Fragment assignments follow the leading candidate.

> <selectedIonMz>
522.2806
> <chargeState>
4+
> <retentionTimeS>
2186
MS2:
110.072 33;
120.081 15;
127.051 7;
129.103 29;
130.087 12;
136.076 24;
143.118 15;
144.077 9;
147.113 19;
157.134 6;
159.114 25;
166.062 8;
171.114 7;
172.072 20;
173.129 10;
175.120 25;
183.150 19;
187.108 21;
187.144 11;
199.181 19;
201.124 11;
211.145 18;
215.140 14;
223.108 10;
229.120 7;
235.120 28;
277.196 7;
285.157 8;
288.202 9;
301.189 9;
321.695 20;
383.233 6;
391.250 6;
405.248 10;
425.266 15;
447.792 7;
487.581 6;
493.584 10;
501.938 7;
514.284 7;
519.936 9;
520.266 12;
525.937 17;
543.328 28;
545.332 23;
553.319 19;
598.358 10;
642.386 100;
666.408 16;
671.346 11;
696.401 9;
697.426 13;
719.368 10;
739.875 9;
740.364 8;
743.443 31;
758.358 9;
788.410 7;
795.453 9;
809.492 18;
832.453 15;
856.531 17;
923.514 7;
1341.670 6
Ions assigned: [(110.072, "H immonium"), (175.120, "y_1"), (172.072, "b_2"), (553.319, "y_4"), (525.937, "y_13(3+)"), (666.408, "y_5"), (425.266, "y_3"), (671.346, "y_11(2+)"), (493.584, "y_12(3+)"), (288.202, "y_2"), (739.875, "y_12(2+)"), (144.077, "a_2"), (795.453, "y_6"), (285.157, "b_3"), (788.410, "y_13(2+)"), (923.514, "y_7"), (1341.670, "y_11")]
Rank 1: NGLLLPHTTTDQELQHLR
Probability: 0.99
Chemical formula: C90H148N28O29
Monoisotopic mass: 2085.0967 Da
Intensity explained: 24%
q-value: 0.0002
Protein: Eukaryotic translation initiation factor 6 (LOC123187796, W5C7G6)

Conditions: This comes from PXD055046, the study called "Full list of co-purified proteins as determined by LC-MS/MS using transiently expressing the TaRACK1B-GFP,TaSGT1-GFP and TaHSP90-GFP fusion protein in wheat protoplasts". Species: Triticum aestivum. The sample: material: protoplasts; genotype: transient expression of TaSGT1-GFP; treatment: bait TaSGT1-GFP; time: 16 h after transfection; extract: immunoprecipitation eluate. Digestion of the proteins employed trypsin. Note that fragmentation was by HCD.